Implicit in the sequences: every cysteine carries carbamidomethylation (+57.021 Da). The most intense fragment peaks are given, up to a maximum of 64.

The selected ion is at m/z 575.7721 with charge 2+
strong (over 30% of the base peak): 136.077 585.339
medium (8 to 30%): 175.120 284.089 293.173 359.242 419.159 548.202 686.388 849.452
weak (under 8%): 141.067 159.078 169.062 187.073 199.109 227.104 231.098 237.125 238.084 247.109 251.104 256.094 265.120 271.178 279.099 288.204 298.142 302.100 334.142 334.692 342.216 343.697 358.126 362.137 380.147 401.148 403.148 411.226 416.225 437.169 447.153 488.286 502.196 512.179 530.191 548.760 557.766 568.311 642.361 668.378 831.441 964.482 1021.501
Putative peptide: EGDYTPEALR
Estimated confidence: 99%
Next best: none
Mods: none
Chemical formula: C49H75N13O19
Theoretical neutral mass: 1149.5302 Da
Precursor error: -0.5 ppm
Explained intensity: 89%
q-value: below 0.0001
Protein match: Eukaryotic translation initiation factor 3 subunit H (LOC113501042, A0A7E5WAY5)
Position in protein: 159-168
Protein's organism: Trichoplusia ni
Observed mass: 1149.530 Da
Order not fixed by the main ion series: none
Peaks accounted for: y1 at 175.120; y2 at 288.204; y3 at 359.242; y4 at 488.286; y5 at 585.339; y5++ at 293.173; y6 at 686.388; y6++ at 343.697; y7 at 849.452; y8 at 964.482; y9 at 1021.501; b2 at 187.073; b3 at 302.100; y2-NH3 at 271.178; y3-NH3 at 342.216; y5-NH3 at 568.311; y6-H2O at 668.378; y6-H2O++ at 334.692; y7-H2O at 831.441; y7-H2O++ at 416.225; b2-H2O at 169.062; b3-H2O at 284.089; b4-H2O at 447.153; b5-H2O at 548.202; a2 at 159.078; int. TP at 199.109; int. PE at 227.104; int. YT-CO at 237.125; int. YT-H2O at 247.109; int. DY-CO at 251.104; int. YT at 265.120; int. DY at 279.099; int. PEA at 298.142; int. DYT-H2O at 362.137; int. DYT at 380.147; int. PEAL at 411.226; int. GDYT at 437.169; imm. Y at 136.077

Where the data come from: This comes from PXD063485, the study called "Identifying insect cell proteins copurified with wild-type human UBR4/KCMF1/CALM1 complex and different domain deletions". The sample was obtained from Trichoplusia ni. Experimental condition: strain: High Five cells; material: purified recombinant human UBR4/KCMF1/CALM1 complex with copurified insect proteins; extract: HisTrap affinity and size-exclusion purification. Digestion was done with trypsin. The instrument was Orbitrap Exploris 480, and the fragmentation method was HCD.